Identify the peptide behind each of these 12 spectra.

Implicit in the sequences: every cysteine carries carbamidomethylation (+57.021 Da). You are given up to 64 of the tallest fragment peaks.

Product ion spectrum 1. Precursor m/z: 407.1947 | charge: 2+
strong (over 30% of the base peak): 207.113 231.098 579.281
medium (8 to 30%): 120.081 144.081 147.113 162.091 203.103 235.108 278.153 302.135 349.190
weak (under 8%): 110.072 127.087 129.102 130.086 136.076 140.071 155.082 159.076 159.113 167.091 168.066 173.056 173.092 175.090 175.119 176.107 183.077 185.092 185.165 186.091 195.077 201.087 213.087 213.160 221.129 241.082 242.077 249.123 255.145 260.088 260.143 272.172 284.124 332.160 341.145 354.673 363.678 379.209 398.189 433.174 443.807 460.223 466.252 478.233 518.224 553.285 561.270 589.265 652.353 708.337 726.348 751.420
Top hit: SFTEAMK 0.99
Precursor mass error: +1.2 ppm | Share of listed intensity explained: 74% | Cleavages seen: 6 of 6 | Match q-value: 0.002
Matched peaks: 147.113 -> y1; 278.153 -> y2; 349.190 -> y3; 478.233 -> y4; 579.281 -> y5; 726.348 -> y6; 363.678 -> y6++; 235.108 -> b2; 129.102 -> y1-H2O; 130.086 -> y1-NH3; 260.143 -> y2-H2O; 332.160 -> y3-NH3; 460.223 -> y4-H2O; 561.270 -> y5-H2O; 708.337 -> y6-H2O; 354.673 -> y6-H2O++; 518.224 -> b5-H2O; 207.113 -> a2; 398.189 -> precursor-H2O++; 173.092 -> internal EA-CO; 183.077 -> internal EA-H2O; 201.087 -> internal EA; 203.103 -> internal TE-CO; 213.087 -> internal TE-H2O; 221.129 -> internal FT-CO; 231.098 -> internal TE; 249.123 -> internal FT; 284.124 -> internal TEA-H2O; 302.135 -> internal TEA; 433.174 -> internal TEAM; 120.081 -> Imm-F

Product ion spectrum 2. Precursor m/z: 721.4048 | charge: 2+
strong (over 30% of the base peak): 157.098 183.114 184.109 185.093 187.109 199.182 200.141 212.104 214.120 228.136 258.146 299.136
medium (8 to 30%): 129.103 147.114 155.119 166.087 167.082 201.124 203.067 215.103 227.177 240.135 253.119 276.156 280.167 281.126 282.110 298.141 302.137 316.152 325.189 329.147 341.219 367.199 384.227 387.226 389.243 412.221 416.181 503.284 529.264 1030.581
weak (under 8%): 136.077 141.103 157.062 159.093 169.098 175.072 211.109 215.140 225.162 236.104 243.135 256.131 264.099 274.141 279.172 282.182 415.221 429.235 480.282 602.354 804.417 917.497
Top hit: SPNIILSDVNIEK 0.99
Precursor mass error: +8.8 ppm | Share of listed intensity explained: 45% | Cleavages seen: 10 of 12 | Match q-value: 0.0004 | Species: Mytilus galloprovincialis
Matched peaks: 147.114 -> y1; 276.156 -> y2; 389.243 -> y3; 503.284 -> y4; 602.354 -> y5; 804.417 -> y7; 917.497 -> y8; 1030.581 -> y9; 185.093 -> b2; 299.136 -> b3; 412.221 -> b4; 129.103 -> y1-H2O; 258.146 -> y2-H2O; 167.082 -> b2-H2O; 281.126 -> b3-H2O; 282.110 -> b3-NH3; 157.098 -> a2; 384.227 -> a4; 298.141 -> internal LSD-H2O; 302.137 -> internal SDV; 316.152 -> internal LSD; 325.189 -> internal PNI; 329.147 -> internal DVN; 341.219 -> internal NII; 415.221 -> internal LSDV; 416.181 -> internal SDVN; 429.235 -> internal ILSD

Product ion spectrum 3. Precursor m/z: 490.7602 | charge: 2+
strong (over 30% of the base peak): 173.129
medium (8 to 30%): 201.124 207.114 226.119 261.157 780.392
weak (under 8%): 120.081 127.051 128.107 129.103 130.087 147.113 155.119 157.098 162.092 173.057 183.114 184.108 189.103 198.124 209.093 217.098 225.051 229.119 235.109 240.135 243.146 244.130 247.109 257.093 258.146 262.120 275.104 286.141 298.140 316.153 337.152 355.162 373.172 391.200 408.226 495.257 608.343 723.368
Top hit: SLGDISFNK 0.99
Precursor mass error: +8.5 ppm | Share of listed intensity explained: 87% | Cleavages seen: 7 of 8 | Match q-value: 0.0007
Matched peaks: 147.113 -> y1; 261.157 -> y2; 408.226 -> y3; 495.257 -> y4; 608.343 -> y5; 723.368 -> y6; 780.392 -> y7; 201.124 -> b2; 258.146 -> b3; 373.172 -> b4; 129.103 -> y1-H2O; 130.087 -> y1-NH3; 243.146 -> y2-H2O; 244.130 -> y2-NH3; 391.200 -> y3-NH3; 183.114 -> b2-H2O; 240.135 -> b3-H2O; 355.162 -> b4-H2O; 173.129 -> a2; 173.057 -> internal GD; 207.114 -> internal SF-CO; 217.098 -> internal SF-H2O; 229.119 -> internal DI; 235.109 -> internal SF; 262.120 -> internal FN; 286.141 -> internal LGD; 298.140 -> internal DIS-H2O; 316.153 -> internal DIS; 120.081 -> Imm-F

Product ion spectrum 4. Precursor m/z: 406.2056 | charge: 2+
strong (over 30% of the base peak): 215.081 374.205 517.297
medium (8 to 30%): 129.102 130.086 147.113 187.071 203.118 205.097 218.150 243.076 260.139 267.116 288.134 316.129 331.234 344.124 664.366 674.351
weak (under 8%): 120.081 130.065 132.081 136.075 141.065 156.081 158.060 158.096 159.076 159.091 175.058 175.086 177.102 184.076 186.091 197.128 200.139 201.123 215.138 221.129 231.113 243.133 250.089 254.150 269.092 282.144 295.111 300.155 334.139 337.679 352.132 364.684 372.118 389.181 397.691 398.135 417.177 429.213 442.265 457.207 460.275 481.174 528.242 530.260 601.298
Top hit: M(ox)FGELAK 0.99
Precursor mass error: +2.5 ppm | Share of listed intensity explained: 59% | Cleavages seen: 6 of 6 | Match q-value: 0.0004
Matched peaks: 147.113 -> y1; 218.150 -> y2; 331.234 -> y3; 460.275 -> y4; 517.297 -> y5; 664.366 -> y6; 295.111 -> b2; 352.132 -> b3; 481.174 -> b4; 129.102 -> y1-H2O; 130.086 -> y1-NH3; 200.139 -> y2-H2O; 201.123 -> y2-NH3; 442.265 -> y4-H2O; 231.113 -> b2-CH4SO; 288.134 -> b3-CH4SO; 417.177 -> b4-CH4SO; 530.260 -> b5-CH4SO; 601.298 -> b6-CH4SO; 267.116 -> a2; 374.205 -> precursor-CH4SO++; 397.691 -> precursor-NH3++; 282.144 -> internal GEL-H2O; 300.155 -> internal GEL; 316.129 -> internal FGE-H2O; 334.139 -> internal FGE; 120.081 -> Imm-F

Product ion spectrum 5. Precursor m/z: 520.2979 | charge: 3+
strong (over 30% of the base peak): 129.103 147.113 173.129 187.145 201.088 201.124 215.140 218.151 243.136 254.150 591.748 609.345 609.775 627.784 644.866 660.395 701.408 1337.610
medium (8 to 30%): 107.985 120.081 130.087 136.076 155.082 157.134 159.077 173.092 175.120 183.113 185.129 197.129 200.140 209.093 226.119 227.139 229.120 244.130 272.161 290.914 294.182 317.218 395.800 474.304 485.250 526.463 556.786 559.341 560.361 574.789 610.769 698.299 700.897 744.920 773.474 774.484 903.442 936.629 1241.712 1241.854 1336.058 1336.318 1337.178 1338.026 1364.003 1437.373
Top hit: ASLAEADKITLEVAK 0.99
Precursor mass error: +6.7 ppm | Share of listed intensity explained: 27% | Cleavages seen: 8 of 14 | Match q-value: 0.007
Matched peaks: 147.113 -> y1; 218.151 -> y2; 317.218 -> y3; 559.341 -> y5; 660.395 -> y6; 773.474 -> y7; 700.897 -> y13++; 159.077 -> b2; 272.161 -> b3; 129.103 -> y1-H2O; 130.087 -> y1-NH3; 200.140 -> y2-H2O; 201.124 -> y2-NH3; 254.150 -> b3-H2O

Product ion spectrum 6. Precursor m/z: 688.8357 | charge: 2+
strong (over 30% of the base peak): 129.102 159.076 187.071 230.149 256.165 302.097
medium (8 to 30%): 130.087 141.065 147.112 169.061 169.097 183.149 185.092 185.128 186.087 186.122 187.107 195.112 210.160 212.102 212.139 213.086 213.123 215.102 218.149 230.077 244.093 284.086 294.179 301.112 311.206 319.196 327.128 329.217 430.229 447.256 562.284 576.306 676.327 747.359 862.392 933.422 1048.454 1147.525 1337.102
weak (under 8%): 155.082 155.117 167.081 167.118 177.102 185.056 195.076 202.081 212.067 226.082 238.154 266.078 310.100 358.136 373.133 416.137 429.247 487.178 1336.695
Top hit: TKVDADANDQTAK 0.99
Precursor mass error: -0.8 ppm | Share of listed intensity explained: 50% | Cleavages seen: 11 of 12 | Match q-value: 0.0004
Matched peaks: 147.112 -> y1; 218.149 -> y2; 319.196 -> y3; 447.256 -> y4; 562.284 -> y5; 676.327 -> y6; 747.359 -> y7; 862.392 -> y8; 933.422 -> y9; 1048.454 -> y10; 1147.525 -> y11; 230.149 -> b2; 329.217 -> b3; 129.102 -> y1-H2O; 130.087 -> y1-NH3; 429.247 -> y4-H2O; 430.229 -> y4-NH3; 212.139 -> b2-H2O; 213.123 -> b2-NH3; 311.206 -> b3-H2O; 301.112 -> internal DAN; 302.097 -> internal DAD; 358.136 -> internal NDQ; 373.133 -> internal DADA; 416.137 -> internal DAND

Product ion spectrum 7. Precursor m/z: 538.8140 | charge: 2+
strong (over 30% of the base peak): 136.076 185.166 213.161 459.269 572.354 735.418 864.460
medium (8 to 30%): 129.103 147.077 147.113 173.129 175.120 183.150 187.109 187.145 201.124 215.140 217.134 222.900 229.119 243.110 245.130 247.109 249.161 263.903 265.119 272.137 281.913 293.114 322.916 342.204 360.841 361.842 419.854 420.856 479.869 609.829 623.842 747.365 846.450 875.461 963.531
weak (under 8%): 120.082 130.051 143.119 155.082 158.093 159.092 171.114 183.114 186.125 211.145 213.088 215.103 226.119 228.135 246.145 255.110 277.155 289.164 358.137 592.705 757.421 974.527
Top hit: IVEYLGINR 0.99
Precursor mass error: +10.1 ppm | Share of listed intensity explained: 56% | Cleavages seen: 7 of 8 | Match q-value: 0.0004 | Species: Mytilus galloprovincialis
Matched peaks: 175.120 -> y1; 289.164 -> y2; 459.269 -> y4; 572.354 -> y5; 735.418 -> y6; 864.460 -> y7; 963.531 -> y8; 213.161 -> b2; 342.204 -> b3; 158.093 -> y1-NH3; 272.137 -> y2-NH3; 846.450 -> y7-H2O; 185.166 -> a2; 143.119 -> internal LG-CO; 171.114 -> internal LG; 201.124 -> internal VE-CO; 228.135 -> internal IN; 229.119 -> internal VE; 249.161 -> internal YL-CO; 265.119 -> internal EY-CO; 277.155 -> internal YL; 293.114 -> internal EY; 136.076 -> Imm-Y

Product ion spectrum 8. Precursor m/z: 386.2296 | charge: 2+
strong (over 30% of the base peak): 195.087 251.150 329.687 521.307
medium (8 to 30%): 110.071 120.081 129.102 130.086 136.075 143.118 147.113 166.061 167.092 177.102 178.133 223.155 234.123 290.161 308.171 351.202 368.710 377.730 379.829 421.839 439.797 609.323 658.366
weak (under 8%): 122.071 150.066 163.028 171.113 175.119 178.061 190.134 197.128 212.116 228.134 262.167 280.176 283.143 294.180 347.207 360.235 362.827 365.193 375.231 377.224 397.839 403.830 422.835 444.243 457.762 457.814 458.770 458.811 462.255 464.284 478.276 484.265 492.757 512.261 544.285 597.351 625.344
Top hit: IHGIGFK 0.99
Precursor mass error: +1.0 ppm | Share of listed intensity explained: 64% | Cleavages seen: 6 of 6 | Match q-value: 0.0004
Matched peaks: 147.113 -> y1; 294.180 -> y2; 351.202 -> y3; 464.284 -> y4; 521.307 -> y5; 658.366 -> y6; 329.687 -> y6++; 251.150 -> b2; 308.171 -> b3; 478.276 -> b5; 625.344 -> b6; 129.102 -> y1-H2O; 130.086 -> y1-NH3; 290.161 -> b3-H2O; 223.155 -> a2; 280.176 -> a3; 597.351 -> a6; 377.224 -> precursor-H2O++; 143.118 -> internal GI-CO; 167.092 -> internal HG-CO; 171.113 -> internal GI; 195.087 -> internal HG; 228.134 -> internal GIG; 365.193 -> internal HGIG; 110.071 -> Imm-H; 120.081 -> Imm-F

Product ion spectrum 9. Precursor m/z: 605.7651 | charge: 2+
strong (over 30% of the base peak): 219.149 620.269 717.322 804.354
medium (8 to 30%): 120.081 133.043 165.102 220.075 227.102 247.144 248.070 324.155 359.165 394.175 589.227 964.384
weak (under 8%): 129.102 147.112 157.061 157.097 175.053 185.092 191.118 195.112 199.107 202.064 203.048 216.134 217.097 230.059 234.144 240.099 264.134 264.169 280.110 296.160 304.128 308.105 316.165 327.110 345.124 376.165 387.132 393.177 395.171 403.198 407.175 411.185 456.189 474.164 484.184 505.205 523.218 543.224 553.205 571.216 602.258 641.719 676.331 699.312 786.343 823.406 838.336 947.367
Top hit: VFCSPPECSK 0.99
Precursor mass error: -0.2 ppm | Share of listed intensity explained: 84% | Cleavages seen: 8 of 9 | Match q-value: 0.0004 | Species: Mytilus galloprovincialis
Matched peaks: 147.112 -> y1; 234.144 -> y2; 394.175 -> y3; 523.218 -> y4; 620.269 -> y5; 717.322 -> y6; 359.165 -> y6++; 804.354 -> y7; 964.384 -> y8; 247.144 -> b2; 407.175 -> b3; 129.102 -> y1-H2O; 216.134 -> y2-H2O; 376.165 -> y3-H2O; 505.205 -> y4-H2O; 602.258 -> y5-H2O; 699.312 -> y6-H2O; 786.343 -> y7-H2O; 219.149 -> a2; 157.097 -> internal SP-CO; 185.092 -> internal SP; 195.112 -> internal PP; 199.107 -> internal PE-CO; 220.075 -> internal CS-CO; 227.102 -> internal PE; 230.059 -> internal CS-H2O; 248.070 -> internal CS; 280.110 -> internal FC-CO; 308.105 -> internal FC; 324.155 -> internal PPE; 327.110 -> internal CSP-H2O; 345.124 -> internal CSP; 387.132 -> internal PEC; 411.185 -> internal SPPE; 474.164 -> internal PECS; 484.184 -> internal PPEC; 571.216 -> internal PPECS; 120.081 -> Imm-F; 133.043 -> Imm-C(cam)

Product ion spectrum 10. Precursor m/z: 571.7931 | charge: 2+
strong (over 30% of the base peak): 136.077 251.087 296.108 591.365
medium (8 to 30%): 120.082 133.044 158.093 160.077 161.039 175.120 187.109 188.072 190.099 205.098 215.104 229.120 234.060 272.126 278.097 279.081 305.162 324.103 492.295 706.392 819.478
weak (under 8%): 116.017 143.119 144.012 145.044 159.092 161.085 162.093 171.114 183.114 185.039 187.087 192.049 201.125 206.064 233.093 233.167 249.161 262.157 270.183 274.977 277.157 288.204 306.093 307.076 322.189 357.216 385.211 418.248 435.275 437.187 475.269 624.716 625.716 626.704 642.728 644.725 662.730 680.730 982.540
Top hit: CYLDVGLFR 0.99
Precursor mass error: +11.0 ppm | Share of listed intensity explained: 64% | Cleavages seen: 8 of 8 | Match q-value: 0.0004 | Species: Mytilus galloprovincialis
Matched peaks: 175.120 -> y1; 322.189 -> y2; 435.275 -> y3; 492.295 -> y4; 591.365 -> y5; 706.392 -> y6; 819.478 -> y7; 982.540 -> y8; 324.103 -> b2; 437.187 -> b3; 158.093 -> y1-NH3; 305.162 -> y2-NH3; 418.248 -> y3-NH3; 475.269 -> y4-NH3; 306.093 -> b2-H2O; 133.044 -> a1; 296.108 -> a2; 143.119 -> internal GL-CO; 171.114 -> internal GL; 187.109 -> internal DV-CO; 201.125 -> internal LD-CO; 215.104 -> internal DV; 229.120 -> internal LD; 249.161 -> internal YL-CO; 270.183 -> internal VGL; 272.126 -> internal DVG; 277.157 -> internal YL; 385.211 -> internal LDVG; 120.082 -> Imm-F; 136.077 -> Imm-Y

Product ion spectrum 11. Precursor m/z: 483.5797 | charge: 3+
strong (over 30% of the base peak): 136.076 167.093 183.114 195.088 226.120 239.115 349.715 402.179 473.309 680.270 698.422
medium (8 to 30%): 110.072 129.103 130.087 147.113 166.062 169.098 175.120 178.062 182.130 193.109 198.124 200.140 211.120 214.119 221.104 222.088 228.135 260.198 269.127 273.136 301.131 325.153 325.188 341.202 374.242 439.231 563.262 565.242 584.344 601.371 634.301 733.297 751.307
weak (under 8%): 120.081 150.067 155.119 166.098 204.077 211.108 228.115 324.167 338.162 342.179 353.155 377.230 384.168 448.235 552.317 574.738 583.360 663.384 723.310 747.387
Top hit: THYYDAPQVNIK 0.99
Precursor mass error: +5.3 ppm | Share of listed intensity explained: 68% | Cleavages seen: 10 of 11 | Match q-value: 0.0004 | Species: Mytilus galloprovincialis
Matched peaks: 147.113 -> y1; 260.198 -> y2; 374.242 -> y3; 473.309 -> y4; 601.371 -> y5; 698.422 -> y6; 349.715 -> y6++; 239.115 -> b2; 402.179 -> b3; 565.242 -> b4; 680.270 -> b5; 751.307 -> b6; 129.103 -> y1-H2O; 130.087 -> y1-NH3; 584.344 -> y5-NH3; 341.202 -> y6-NH3++; 221.104 -> b2-H2O; 384.168 -> b3-H2O; 733.297 -> b6-H2O; 211.120 -> a2; 723.310 -> a6; 169.098 -> internal AP; 198.124 -> internal PQ-CO; 200.140 -> internal QV-CO; 214.119 -> internal VN; 226.120 -> internal PQ; 228.135 -> internal QV; 273.136 -> internal HY-CO; 301.131 -> internal HY; 325.188 -> internal PQV; 342.179 -> internal QVN; 439.231 -> internal PQVN; 552.317 -> internal PQVNI; 110.072 -> Imm-H; 136.076 -> Imm-Y

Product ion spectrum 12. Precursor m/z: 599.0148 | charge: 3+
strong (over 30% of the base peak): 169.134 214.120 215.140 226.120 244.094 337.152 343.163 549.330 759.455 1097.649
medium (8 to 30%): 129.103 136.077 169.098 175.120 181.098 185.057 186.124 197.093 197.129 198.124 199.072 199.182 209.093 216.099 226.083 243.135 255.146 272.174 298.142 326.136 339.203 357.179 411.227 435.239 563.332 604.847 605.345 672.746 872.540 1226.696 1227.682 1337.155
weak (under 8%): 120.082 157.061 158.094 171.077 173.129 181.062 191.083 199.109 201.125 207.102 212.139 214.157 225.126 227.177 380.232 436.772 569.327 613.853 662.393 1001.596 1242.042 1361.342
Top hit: VNELIEPQLPVKYPR 0.99
Precursor mass error: +10.4 ppm | Share of listed intensity explained: 76% | Cleavages seen: 10 of 14 | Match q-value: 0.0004
Matched peaks: 175.120 -> y1; 272.174 -> y2; 435.239 -> y3; 563.332 -> y4; 759.455 -> y6; 380.232 -> y6++; 872.540 -> y7; 436.772 -> y7++; 1097.649 -> y9; 549.330 -> y9++; 1226.696 -> y10; 613.853 -> y10++; 214.120 -> b2; 343.163 -> b3; 569.327 -> b5; 158.094 -> y1-NH3; 255.146 -> y2-NH3; 604.847 -> y10-H2O++; 605.345 -> y10-NH3++; 197.093 -> b2-NH3; 326.136 -> b3-NH3; 186.124 -> a2; 169.134 -> internal PV-CO; 197.129 -> internal PV; 198.124 -> internal PQ-CO; 199.182 -> internal LI-CO; 215.140 -> internal EL-CO; 216.099 -> internal NE-CO; 225.126 -> internal EL-H2O; 226.083 -> internal NE-H2O; 226.120 -> internal PQ; 227.177 -> internal LI; 243.135 -> internal EL; 244.094 -> internal NE; 339.203 -> internal PQL; 357.179 -> internal NEL; 136.077 -> Imm-Y

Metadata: This one is from Mytilus galloprovincialis. Experimental condition: material: digestive gland. Proteins were digested with trypsin. The experiment used LTQ Orbitrap Velos as its mass spectrometer.